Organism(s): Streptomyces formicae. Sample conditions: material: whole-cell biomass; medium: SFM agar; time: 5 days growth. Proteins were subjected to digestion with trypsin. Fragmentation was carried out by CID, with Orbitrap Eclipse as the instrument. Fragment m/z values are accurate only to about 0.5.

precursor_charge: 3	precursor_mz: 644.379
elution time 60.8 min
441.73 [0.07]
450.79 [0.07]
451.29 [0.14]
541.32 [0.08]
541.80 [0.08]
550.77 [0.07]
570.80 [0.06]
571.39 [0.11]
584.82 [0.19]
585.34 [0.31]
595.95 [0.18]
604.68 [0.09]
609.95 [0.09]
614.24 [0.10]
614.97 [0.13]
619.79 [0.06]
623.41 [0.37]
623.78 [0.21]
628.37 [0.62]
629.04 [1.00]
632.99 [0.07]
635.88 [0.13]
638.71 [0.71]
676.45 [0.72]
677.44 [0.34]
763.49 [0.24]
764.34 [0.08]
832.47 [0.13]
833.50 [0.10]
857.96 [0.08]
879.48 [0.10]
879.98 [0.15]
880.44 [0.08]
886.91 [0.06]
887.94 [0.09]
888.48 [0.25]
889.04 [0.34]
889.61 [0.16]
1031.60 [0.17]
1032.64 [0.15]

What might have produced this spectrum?
[+304.2071]-IVSLDQAHSPQK[+304.2071] [99%]

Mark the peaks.
450.79: y5²⁺ | 451.29: y1 | 541.32: y7-H2O²⁺ | 550.77: y7²⁺ | 584.82: b8²⁺ | 628.37: b9²⁺ | 638.71: p-H2O³⁺ | 676.45: y3 | 677.44: y3 isotope | 763.49: y4 | 764.34: y4 isotope | 832.47: b5 | 1031.60: b7

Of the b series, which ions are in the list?
b5, b7, b8 and b9.